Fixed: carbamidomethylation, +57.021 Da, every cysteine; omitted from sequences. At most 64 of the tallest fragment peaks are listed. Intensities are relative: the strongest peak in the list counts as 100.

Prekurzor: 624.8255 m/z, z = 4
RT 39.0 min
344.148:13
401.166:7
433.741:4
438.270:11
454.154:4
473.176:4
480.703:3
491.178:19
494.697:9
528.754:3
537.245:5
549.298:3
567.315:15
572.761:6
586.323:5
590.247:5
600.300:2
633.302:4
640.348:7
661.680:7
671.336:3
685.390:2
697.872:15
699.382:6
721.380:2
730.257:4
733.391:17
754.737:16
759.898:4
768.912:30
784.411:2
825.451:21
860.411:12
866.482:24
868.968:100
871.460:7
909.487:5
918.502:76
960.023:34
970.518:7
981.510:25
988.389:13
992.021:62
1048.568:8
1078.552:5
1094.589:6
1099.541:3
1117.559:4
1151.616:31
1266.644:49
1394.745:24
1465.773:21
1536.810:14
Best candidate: GIDDIM(+15.99)VSLAAKDGIDWLEYKK, 99%
Mods: oxidation on M6
Calculated monoisotopic mass: 2495.2618 Da
Backbone bonds with an ion: 15 of 21
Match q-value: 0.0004
Observed mass: 2495.273 Da
Residues whose order the peaks leave open: G1-D4, W17-L18, Y20-K22
Identified fragments:
mz,ion
438.270,y3
567.315,y4
866.482,y6
433.741,y6^2
981.510,y7
1094.589,y8
1151.616,y9
1266.644,y10
1394.745,y11
697.872,y11^2
1465.773,y12
733.391,y12^2
1536.810,y13
768.912,y13^2
825.451,y14^2
868.968,y15^2
918.502,y16^2
992.021,y17^2
661.680,y17^3
1048.568,y18^2
699.382,y18^3
401.166,b4
759.898,y13-H2O^2
909.487,y16-H2O^2
960.023,y17-CH4SO^2
344.148,internal IDD

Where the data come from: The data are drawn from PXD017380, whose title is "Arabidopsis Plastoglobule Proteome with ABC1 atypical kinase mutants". The sample under study is from Arabidopsis thaliana. Experimental condition: strain: Col-0; time: 2.5 weeks growth; medium: soil, 16 hour photoperiod. The digesting enzyme was trypsin. MS/MS acquired on Q Exactive.